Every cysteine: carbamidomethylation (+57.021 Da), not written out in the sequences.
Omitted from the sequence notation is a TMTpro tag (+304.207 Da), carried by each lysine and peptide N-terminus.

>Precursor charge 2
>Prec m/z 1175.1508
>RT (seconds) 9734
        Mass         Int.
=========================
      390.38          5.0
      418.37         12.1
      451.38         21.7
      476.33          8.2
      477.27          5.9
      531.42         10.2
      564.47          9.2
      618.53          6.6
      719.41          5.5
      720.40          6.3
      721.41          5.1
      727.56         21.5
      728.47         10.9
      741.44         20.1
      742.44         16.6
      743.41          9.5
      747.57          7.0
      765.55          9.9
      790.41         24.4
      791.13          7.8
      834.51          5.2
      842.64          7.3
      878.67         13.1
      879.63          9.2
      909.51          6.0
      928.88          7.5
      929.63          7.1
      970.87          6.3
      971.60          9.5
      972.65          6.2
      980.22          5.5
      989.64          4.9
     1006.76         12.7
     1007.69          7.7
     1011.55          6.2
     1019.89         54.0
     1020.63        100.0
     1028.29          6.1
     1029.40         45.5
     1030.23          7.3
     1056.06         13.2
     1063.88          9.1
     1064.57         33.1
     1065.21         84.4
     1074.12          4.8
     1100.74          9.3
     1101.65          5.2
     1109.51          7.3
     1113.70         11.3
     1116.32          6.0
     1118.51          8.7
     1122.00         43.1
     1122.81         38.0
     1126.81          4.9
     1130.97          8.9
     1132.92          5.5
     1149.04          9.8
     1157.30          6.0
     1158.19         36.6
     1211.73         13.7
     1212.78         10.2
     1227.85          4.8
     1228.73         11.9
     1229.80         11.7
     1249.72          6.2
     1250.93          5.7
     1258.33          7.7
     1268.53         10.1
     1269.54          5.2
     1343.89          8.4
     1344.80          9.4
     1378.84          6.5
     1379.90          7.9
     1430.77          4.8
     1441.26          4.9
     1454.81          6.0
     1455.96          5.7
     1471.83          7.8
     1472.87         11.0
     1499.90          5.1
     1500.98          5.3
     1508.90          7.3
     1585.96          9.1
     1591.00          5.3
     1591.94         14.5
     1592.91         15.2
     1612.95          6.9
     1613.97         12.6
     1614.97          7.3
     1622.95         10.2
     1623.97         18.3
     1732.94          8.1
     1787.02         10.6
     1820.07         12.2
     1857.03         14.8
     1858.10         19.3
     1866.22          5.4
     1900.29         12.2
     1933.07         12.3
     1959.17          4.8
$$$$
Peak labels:
451.38 y1
564.47 y2
727.56 y3
842.64 y4
971.60 y5
1100.74 y6
1228.73 y7
1343.89 y8
1471.83 y9
418.37 b1
531.42 b2
618.53 b3
765.55 b4
878.67 b5
1006.76 b6
1249.72 b8
1378.84 b9
1622.95 b11
1211.73 y7-NH3
1454.81 y9-NH3
747.57 b4-H2O
989.64 b6-NH3
390.38 a1
728.47 y3 M+1
879.63 b5 M+1
972.65 y5 M+1
1007.69 b6 M+1
1101.65 y6 M+1
1212.78 y7-NH3 M+1
1455.96 y9-NH3 M+1
Proposed sequence: ILSFIQDQEEDYLK
Match confidence: almost certain, 99%
Other possibilities: nothing close
PTMs: only the fixed ones
Molecular formula: C95[13C]14H171N19[15N]4O33
Calculated monoisotopic mass: 2348.2761 Da
Intensity explained: 22%
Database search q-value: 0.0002
Protein's organism: Homo sapiens
Precursor neutral mass: 2348.287 Da
Residues the ladder does not order: none

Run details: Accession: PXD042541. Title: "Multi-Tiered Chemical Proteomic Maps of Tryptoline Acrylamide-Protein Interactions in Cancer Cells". Species: Homo sapiens. Conditions of this sample: strain: Ramos; material: cells. Proteolysis: trypsin. Acquired with CID fragmentation. MS2 resolution: low (0.5 m/z tolerance).